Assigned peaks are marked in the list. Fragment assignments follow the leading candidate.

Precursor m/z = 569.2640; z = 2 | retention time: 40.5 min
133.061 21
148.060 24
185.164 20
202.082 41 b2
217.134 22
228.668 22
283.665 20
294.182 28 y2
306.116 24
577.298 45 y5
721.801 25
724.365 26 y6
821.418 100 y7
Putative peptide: NSDPFGPEFK
Match probability: 0.99
Modifications: none; Monoisotopic mass: 1136.5138 Da; Error: -0.3 ppm; Explained intensity: 57%; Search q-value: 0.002; Stretches of unproven order: N1-S2, G6-E8, F9-K10

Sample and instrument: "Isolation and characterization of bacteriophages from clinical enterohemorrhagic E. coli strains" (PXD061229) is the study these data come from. Proteolysis was carried out with trypsin. These are HCD spectra acquired on Orbitrap Fusion Lumos.